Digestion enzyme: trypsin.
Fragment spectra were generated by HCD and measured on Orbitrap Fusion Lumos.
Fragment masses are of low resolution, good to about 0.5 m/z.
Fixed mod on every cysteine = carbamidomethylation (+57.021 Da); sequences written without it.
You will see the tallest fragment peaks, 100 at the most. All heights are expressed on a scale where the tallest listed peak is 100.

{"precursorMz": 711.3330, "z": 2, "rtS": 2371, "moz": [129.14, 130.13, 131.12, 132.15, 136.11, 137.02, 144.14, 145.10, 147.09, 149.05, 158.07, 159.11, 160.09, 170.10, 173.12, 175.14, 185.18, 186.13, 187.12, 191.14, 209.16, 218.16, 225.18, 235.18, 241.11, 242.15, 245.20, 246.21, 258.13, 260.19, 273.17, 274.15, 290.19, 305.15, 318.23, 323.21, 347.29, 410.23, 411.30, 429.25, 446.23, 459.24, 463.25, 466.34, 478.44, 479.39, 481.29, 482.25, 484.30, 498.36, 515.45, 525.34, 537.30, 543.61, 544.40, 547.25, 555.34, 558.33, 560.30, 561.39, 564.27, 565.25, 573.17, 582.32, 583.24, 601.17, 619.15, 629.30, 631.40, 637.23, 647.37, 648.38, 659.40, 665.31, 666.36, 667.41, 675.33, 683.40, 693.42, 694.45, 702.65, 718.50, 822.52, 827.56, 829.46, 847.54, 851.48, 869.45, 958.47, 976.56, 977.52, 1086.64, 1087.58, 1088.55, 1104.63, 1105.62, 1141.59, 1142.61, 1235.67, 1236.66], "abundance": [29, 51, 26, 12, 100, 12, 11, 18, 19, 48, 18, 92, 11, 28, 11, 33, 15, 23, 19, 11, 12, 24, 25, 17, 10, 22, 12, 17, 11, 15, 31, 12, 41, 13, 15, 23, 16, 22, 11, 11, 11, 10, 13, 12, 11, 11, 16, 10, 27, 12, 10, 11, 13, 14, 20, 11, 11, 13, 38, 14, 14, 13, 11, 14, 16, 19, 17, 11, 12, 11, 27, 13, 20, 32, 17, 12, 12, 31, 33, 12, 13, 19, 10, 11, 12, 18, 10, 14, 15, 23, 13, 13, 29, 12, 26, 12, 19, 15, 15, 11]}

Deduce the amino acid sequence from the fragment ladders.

Precursor neutral mass is 1420.651 Da (m/z 711.3330, charge state 2+).

Reading the y ions from the C-terminus, with water plus a proton (19.018) as the start:
y1 147.09: +128.07 = K/Q
y2 260.19: +113.10 = L/I
y3 347.29: +87.10 = S
y4 484.30: +137.01 = H
y5 631.40: +147.10 = F
y6 718.50: +87.10 = S
y7 847.54: +129.04 = E
y8 976.56: +129.02 = E
y9 1104.63: +128.07 = K/Q
y10 1235.67: +131.04 = M
Spacing between the final y ion and MH+: 185.99 = W

b series, N-terminal end first, starting from the mass of a proton (1.007):
b2 318.23: +317.22 = tentatively M + W, order unknown
b3 446.23: +128.00 = K/Q

The peptide comes out as WMQEESFHSLK, calculated mass 1420.645 Da. Note that the steps do not separate L from I or K from Q.

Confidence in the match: secure, 99%
Fragment ions:
129.14	y1-H2O
130.13	y1-NH3
147.09	y1
260.19	y2
290.19	a2
318.23	b2
347.29	y3
429.25	b3-NH3
446.23	b3
466.34	y4-H2O
484.30	y4
547.25	a4
558.33	b4-NH3
631.40	y5
702.65	prec-H2O(2+)
718.50	y6
847.54	y7
976.56	y8
977.52	y8 isotope
1104.63	y9
1105.62	y9 isotope
1235.67	y10
1236.66	y10 isotope